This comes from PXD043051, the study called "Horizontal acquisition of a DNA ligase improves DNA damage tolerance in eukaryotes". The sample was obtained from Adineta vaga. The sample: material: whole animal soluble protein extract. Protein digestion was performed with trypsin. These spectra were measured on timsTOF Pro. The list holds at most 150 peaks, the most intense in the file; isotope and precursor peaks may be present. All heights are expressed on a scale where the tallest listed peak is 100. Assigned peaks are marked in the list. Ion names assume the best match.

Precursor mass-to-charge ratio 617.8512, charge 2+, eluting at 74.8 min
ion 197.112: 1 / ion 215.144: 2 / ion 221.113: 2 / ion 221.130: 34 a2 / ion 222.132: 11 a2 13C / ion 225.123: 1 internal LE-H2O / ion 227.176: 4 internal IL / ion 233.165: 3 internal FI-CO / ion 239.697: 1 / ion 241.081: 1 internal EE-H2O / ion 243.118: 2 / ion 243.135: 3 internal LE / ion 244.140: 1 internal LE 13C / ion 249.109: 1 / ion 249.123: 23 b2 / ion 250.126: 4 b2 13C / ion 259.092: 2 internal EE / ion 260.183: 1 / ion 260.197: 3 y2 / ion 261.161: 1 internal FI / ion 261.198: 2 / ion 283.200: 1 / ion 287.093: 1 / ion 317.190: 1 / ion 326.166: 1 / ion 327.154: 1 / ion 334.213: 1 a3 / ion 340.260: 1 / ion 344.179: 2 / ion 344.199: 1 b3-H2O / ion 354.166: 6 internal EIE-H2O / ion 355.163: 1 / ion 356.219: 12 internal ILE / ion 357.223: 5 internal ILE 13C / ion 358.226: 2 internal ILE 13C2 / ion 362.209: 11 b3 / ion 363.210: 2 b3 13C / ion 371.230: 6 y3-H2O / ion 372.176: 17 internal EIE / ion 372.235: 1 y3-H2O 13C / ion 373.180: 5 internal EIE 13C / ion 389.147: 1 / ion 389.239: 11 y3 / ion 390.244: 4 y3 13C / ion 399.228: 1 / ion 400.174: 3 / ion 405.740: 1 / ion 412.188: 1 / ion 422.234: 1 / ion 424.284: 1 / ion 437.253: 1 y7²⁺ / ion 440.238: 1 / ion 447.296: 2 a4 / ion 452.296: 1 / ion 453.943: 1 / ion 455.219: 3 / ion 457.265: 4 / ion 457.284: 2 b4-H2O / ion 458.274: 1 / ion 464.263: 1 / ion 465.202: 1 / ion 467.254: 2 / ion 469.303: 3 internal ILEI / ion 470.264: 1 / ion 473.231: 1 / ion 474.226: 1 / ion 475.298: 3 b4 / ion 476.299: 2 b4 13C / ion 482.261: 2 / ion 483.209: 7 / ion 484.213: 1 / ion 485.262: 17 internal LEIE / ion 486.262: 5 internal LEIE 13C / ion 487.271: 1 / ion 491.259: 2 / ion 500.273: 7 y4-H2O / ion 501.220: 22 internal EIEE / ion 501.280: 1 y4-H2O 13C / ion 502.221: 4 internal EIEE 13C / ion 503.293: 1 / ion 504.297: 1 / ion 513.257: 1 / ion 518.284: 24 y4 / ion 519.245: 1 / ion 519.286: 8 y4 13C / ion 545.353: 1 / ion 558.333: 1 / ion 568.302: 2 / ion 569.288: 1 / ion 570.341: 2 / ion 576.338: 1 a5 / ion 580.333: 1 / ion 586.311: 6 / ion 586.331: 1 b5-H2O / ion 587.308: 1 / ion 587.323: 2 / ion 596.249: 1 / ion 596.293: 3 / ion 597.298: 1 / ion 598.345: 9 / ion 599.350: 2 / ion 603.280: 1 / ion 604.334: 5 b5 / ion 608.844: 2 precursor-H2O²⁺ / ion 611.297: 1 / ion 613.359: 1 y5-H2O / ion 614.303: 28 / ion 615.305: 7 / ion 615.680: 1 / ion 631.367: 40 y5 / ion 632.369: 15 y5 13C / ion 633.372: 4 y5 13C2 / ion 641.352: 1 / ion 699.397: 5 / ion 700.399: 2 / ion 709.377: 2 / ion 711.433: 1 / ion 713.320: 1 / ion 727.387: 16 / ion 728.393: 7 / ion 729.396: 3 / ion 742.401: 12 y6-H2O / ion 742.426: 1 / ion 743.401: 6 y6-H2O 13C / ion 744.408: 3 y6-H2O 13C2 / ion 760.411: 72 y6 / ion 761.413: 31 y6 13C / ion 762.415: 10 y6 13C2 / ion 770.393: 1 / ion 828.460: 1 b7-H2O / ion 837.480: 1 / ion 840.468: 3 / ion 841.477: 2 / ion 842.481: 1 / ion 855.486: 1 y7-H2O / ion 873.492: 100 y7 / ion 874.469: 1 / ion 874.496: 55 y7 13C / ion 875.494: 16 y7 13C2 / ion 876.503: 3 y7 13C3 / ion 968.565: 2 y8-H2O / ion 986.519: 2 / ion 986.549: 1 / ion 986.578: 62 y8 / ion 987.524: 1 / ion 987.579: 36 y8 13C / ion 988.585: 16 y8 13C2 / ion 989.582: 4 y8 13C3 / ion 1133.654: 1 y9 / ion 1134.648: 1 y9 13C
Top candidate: TFILEIEELK, confident
Mods: none
Theoretical neutral mass: 1233.6857 Da
Precursor error: +1.8 ppm
Bond coverage: 8 of 9
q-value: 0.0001
Neutral mass: 1233.688 Da
Stretches of unproven order: L9-K10